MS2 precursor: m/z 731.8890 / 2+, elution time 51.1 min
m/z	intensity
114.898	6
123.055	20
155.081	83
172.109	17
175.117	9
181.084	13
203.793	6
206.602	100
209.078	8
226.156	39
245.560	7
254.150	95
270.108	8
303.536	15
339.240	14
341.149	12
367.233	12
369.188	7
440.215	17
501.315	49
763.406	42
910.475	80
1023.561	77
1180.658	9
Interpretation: ADPGVIFFDVINR
Assignment confidence: 99%
PTMs: none
Molecular formula: C68H103N17O19
Calculated mass: 1461.7616 Da
Matched intensity: 54%
Observed mass: 1461.763 Da
Peak assignments: {"y1": 175.117, "int. PGV": 254.150, "int. DPG": 270.108, "b4": 341.149, "int. PGVI": 367.233, "b5": 440.215, "y4": 501.315, "y6": 763.406, "y7": 910.475, "y8": 1023.561}

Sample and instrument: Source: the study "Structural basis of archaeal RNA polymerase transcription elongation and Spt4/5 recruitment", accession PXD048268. The sample originates from Pyrococcus furiosus. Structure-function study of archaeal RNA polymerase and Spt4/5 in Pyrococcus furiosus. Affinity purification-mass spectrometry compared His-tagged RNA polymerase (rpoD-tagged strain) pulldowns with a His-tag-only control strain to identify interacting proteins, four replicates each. Experimental condition: strain: HisOnly; material: His-tag affinity eluate from cell lysate; genotype: plasmid expressing 6xHis-tag only; treatment: pulldown bait: His-tag only (control); time: 12 hours growth; medium: half-strength SME with yeast extract, peptone, pyruvate; setting: 95 °C, anaerobic. Enzyme used for proteolysis: trypsin. Analysis was carried out on Q Exactive HF.